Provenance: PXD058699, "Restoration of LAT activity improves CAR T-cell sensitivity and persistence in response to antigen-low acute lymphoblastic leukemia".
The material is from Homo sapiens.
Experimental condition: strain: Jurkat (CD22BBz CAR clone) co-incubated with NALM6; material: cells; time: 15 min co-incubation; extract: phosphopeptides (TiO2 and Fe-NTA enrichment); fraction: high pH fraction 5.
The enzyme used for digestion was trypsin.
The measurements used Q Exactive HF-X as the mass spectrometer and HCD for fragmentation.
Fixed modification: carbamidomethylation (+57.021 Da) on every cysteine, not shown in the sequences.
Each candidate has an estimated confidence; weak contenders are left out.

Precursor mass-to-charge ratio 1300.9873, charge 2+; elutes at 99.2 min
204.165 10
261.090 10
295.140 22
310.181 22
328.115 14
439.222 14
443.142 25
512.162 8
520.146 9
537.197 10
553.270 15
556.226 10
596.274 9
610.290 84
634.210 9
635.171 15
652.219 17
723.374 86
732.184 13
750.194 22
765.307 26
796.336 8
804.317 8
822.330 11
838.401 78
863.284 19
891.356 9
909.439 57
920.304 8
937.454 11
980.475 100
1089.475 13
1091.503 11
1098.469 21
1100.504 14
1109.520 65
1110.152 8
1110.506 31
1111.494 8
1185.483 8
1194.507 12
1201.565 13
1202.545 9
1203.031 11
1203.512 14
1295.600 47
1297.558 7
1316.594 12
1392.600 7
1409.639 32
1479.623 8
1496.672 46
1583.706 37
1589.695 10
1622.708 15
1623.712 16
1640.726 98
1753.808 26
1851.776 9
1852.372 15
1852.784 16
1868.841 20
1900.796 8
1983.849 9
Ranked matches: {"S[Phospho]AS[Phospho]PDDDLGSSNWEAADLGNEER[Label:13C(6)]": "high"}
Modifications: phosphorylation on S1, phosphorylation on S3 and a heavy SILAC label on R23
Matched intensity: 73%
Bond coverage: 18 of 22
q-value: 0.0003
From protein: Small acidic protein (SMAP, O00193)
Location: 15-37
Species: Homo sapiens
Fragment matches:
204.165 10 unassigned
261.090 10 unassigned
295.140 22 unassigned
310.181 22 y2
328.115 14 internal PDD
439.222 14 y3
443.142 25 internal PDDD
512.162 8 unassigned
520.146 9 b5-H3PO4
537.197 10 unassigned
553.270 15 y4
556.226 10 internal PDDDL
596.274 9 unassigned
610.290 84 y5
634.210 9 unassigned
635.171 15 b6-H3PO4
652.219 17 unassigned
723.374 86 y6
732.184 13 unassigned
750.194 22 b7-H3PO4
765.307 26 unassigned
796.336 8 unassigned
804.317 8 unassigned
822.330 11 unassigned
838.401 78 y7
863.284 19 b8-H3PO4
891.356 9 unassigned
909.439 57 y8
920.304 8 b9-H3PO4
937.454 11 unassigned
980.475 100 y9
1089.475 13 y20-H2O^2
1091.503 11 y10-H2O
1098.469 21 y20^2
1100.504 14 unassigned
1109.520 65 y10
1110.152 8 unassigned
1110.506 31 unassigned
1111.494 8 unassigned
1185.483 8 unassigned
1194.507 12 unassigned
1201.565 13 unassigned
1202.545 9 unassigned
1203.031 11 unassigned
1203.512 14 unassigned
1295.600 47 y11
1297.558 7 unassigned
1316.594 12 unassigned
1392.600 7 y12-NH3
1409.639 32 y12
1479.623 8 unassigned
1496.672 46 y13
1583.706 37 y14
1589.695 10 unassigned
1622.708 15 y15-H2O
1623.712 16 y15-NH3
1640.726 98 y15
1753.808 26 y16
1851.776 9 unassigned
1852.372 15 unassigned
1852.784 16 unassigned
1868.841 20 y17
1900.796 8 unassigned
1983.849 9 y18